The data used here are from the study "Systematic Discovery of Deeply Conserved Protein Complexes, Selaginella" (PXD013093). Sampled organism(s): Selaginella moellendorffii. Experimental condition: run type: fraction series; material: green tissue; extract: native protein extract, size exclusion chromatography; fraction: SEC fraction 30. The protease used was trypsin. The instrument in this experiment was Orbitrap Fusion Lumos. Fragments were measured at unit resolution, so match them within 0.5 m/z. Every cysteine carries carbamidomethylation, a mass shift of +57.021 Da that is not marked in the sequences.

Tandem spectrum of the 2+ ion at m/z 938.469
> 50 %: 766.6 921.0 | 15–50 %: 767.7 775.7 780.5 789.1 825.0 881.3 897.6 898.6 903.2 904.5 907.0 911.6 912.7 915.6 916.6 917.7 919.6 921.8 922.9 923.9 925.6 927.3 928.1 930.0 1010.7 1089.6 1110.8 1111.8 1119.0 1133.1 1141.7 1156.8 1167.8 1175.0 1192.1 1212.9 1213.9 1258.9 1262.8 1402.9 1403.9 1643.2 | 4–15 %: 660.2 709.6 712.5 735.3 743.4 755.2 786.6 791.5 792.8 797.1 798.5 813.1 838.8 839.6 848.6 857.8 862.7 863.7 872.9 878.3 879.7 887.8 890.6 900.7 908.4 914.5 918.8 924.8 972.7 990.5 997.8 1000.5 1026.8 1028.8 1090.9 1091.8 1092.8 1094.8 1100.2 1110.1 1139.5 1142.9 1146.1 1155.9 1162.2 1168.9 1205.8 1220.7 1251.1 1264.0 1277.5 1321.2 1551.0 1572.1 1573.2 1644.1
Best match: GGLVFW(+3.99)ADM(+15.99)IGAGYIASK
Posterior probability: 0.90
Modified residues: oxidation to kynurenine on W6 and oxidation on M9
Explained intensity: 19%
Cleavages seen: 8 of 17
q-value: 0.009
Marked peaks: y7 709.6, y8 766.6, y8 isotope 767.7, y14^2+ 775.7, y9 879.7, y10 1026.8, b10-H2O 1092.8, b10 1110.8, y11 1141.7, y11 isotope 1142.9, b11 1167.8, b11 isotope 1168.9, y12 1212.9, y12 isotope 1213.9, b12-H2O 1220.7, y13 1402.9